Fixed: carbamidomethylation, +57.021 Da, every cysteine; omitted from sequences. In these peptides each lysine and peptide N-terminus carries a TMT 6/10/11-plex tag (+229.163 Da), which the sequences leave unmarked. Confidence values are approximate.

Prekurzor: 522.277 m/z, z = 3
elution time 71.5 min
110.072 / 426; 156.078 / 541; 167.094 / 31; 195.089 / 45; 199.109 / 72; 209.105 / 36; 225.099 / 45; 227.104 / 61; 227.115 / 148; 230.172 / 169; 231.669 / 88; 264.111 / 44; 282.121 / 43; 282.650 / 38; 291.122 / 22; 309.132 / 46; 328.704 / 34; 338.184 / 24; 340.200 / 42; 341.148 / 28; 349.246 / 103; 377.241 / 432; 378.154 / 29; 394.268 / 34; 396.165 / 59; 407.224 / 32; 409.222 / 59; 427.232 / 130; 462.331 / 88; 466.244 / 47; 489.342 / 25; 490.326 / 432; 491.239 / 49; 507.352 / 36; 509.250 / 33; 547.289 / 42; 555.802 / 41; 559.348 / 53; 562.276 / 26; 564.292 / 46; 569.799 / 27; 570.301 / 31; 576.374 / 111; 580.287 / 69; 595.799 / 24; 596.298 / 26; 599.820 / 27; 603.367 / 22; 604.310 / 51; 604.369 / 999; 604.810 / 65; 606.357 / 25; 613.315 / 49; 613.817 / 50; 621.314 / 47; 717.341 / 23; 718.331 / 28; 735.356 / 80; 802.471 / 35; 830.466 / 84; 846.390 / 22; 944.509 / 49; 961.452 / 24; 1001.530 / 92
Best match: FINPENGHSLAH
Chance of being right: 0.99
Explained intensity: 87%
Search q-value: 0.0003
Protein match: FAD dependent oxidoreductase (Dhaf_3145, B8G1B5)
Location: 720-731
Observed mass: 1563.809 Da
Cleavage: one end was not made by the enzyme
Fragment ions: 604.369: b(3), 156.078: y(1), 377.241: b(1), 490.326: b(2), 110.072: imm(H), 230.172: whole tag, 227.115: y(2), 427.232: y(4), 576.374: a(3), 349.246: a(1), 1001.530: b(7), 462.331: a(2), 830.466: b(5), 735.356: y(7), 199.109: internal-PE-CO, 604.810: b(9)-H2O++ isotope, 227.104: internal-PE, 409.222: y(4)-H2O, 396.165: internal-NGHS, 604.310: b(9)-H2O++, 613.817: b(9)++ isotope, 944.509: b(6), 613.315: b(9)++, 621.314: y(6), 309.132: internal-NGH, 564.292: y(5), 195.089: internal-GH, 225.099: internal-HS, 264.111: internal-GHS-H2O, 282.121: internal-GHS, 340.200: y(3), 282.650: y(5)++, 209.105: y(2)-H2O, 802.471: a(5), 167.094: internal-GH-CO, 570.301: b(8)++ isotope, 341.148: internal-NPE, 718.331: y(7)-NH3, 569.799: b(8)++, 338.184: internal-HSL, 961.452: y(9), 717.341: y(7)-H2O, 846.390: y(8)-H2O

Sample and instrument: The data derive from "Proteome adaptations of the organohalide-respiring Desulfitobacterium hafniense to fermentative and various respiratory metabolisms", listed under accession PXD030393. Sample from Desulfitobacterium hafniense DCB-2. Conditions of this sample: strain: DCB-2; material: cells; extract: OFF-Gel peptide fraction; fraction: 08. Digestion of the proteins employed trypsin. MS instrument: Orbitrap Fusion Lumos | fragmentation: HCD.